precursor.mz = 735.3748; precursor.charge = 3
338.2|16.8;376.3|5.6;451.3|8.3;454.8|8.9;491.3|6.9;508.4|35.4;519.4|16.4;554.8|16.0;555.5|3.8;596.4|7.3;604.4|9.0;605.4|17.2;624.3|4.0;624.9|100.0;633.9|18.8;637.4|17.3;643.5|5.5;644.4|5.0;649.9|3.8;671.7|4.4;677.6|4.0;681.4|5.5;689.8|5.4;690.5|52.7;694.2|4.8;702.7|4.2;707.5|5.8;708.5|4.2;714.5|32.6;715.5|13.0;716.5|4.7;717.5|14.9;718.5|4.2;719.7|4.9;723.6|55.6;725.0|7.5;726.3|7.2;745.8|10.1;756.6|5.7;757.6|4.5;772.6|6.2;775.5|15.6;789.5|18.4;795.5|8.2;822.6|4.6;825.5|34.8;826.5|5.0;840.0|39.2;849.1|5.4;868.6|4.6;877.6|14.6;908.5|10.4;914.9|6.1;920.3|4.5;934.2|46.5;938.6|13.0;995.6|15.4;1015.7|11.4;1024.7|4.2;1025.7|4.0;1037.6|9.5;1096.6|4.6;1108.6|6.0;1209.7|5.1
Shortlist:
1. [TMT6plex]-C[Carbamidomethyl]IEYIEATGLSTEGIYR (confidence 0.99)
Molecular formula: C94[13C]4H155N22[15N]O32S
Theoretical neutral mass: 2203.1034 Da
Error: -0.4 ppm
Matched intensity: 69%
Backbone bonds with an ion: 12 of 16
Protein match: Rho GTPase-activating protein 35 (ARHGAP35, Q9NRY4)
Stretches of unproven order: C1-Y4, S11-T12
Fragment annotation:
- y2, 338.2
- y3, 451.3
- y4, 508.4
- y5, 637.4
- y7, 825.5
- y8, 938.6
- y9, 995.6
- y10, 1096.6
- b4, 795.5
- b5, 908.5
- b5^2+, 454.8
- b6, 1037.6
- b6^2+, 519.4
- b7, 1108.6
- b7^2+, 554.8
- b8, 1209.7
- b8^2+, 605.4
- b9^2+, 633.9
- b10^2+, 690.5
- b13^2+, 849.1
- b14^2+, 877.6
- b15^2+, 934.2
- b16^2+, 1015.7
- y4-17, 491.3
- b8-18^2+, 596.4
- b9-18^2+, 624.9
- b10-18^2+, 681.4
- b11-18^2+, 725.0
- b12-18^2+, 775.5
- b13-18^2+, 840.0
- b14-18^2+, 868.6
- a3, 604.4
- y7 13C, 826.5

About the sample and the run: Sample origin: Homo sapiens. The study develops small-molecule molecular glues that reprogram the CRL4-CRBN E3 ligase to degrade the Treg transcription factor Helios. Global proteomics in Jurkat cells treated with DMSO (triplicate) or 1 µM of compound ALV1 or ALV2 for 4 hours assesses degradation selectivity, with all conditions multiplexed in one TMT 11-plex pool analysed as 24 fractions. The sample: run type: fraction series; strain: Jurkat; material: cells; health: T-cell acute lymphoblastic leukemia cell line; time: 4 hours; tmt channels: vehicle (DMSO) x3, ALV1 1 µM, ALV2 1 µM; fraction: 16. The proteins underwent trypsin digestion. Mass spectrometer Orbitrap Fusion Lumos, fragmentation CID. Fragment masses are of low resolution, good to about 0.5 m/z.